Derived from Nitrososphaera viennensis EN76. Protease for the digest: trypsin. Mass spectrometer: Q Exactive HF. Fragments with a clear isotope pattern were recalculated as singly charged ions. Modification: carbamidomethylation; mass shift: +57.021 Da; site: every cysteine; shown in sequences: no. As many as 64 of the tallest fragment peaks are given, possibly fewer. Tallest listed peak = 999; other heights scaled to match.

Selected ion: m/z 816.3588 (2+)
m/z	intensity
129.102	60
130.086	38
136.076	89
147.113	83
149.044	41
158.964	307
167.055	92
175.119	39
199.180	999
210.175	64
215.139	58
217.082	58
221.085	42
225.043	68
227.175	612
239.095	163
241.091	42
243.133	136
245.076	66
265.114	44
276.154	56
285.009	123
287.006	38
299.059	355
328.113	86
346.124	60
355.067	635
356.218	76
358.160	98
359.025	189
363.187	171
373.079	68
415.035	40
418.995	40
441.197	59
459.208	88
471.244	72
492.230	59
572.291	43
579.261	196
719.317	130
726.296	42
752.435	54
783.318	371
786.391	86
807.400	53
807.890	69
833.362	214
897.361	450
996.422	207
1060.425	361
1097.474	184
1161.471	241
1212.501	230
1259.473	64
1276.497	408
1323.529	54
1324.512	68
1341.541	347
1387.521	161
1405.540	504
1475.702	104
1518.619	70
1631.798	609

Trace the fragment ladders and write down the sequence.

The precursor at m/z 816.3588, charge 2+, has a neutral mass of 1630.703 Da.

y series (read from the C-terminus; start 19.018, water plus a proton):
y1 147.113: +128.095 = K
y2 276.154: +129.041 = E
y3 363.187: +87.033 = S
y4 492.230: +129.043 = E
y5 579.261: +87.031 = S
y6 726.296: +147.035 = M(+15.99)
y7 783.318: +57.022 = G
y8 897.361: +114.043 = N
y9 1060.425: +163.064 = Y
y10 1161.471: +101.046 = T
y11 1276.497: +115.026 = D
y12 1405.540: +129.043 = E
y13 1518.619: +113.079 = L/I
Last y ion to MH+: 113.09 = L/I

From the N-terminus, the b series, with one proton (1.007) as its origin:
b2 227.175: +226.168 = a mass that would fit L/I + L/I
b3 356.218: +129.043 = E
b4 471.244: +115.026 = D
b5 572.291: +101.047 = T

Peptide matched to the spectrum: ILEDTYNGM[Oxidation]SESEK, computed mass 1630.703 Da. The mass differences alone cannot distinguish L from I.

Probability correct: 99%
Fragment ions: 129.102 y1-18, 130.086 y1-17, 136.076 Y immonium, 147.113 y1, 199.180 a2, 215.139 int LE-28, 217.082 int DT, 227.175 b2, 243.133 int LE, 245.076 int ED, 276.154 y2, 328.113 int EDT-18, 346.124 int EDT, 356.218 b3, 358.160 int LED, 363.187 y3, 459.208 int LEDT, 471.244 b4, 492.230 y4, 572.291 b5, 579.261 y5, 719.317 y7-64, 726.296 y6, 783.318 y7, 833.362 y8-64, 897.361 y8, 996.422 y9-64, 1060.425 y9, 1097.474 y10-64, 1161.471 y10, 1212.501 y11-64, 1259.473 y11-17, 1276.497 y11, 1341.541 y12-64, 1387.521 y12-18, 1405.540 y12, 1518.619 y13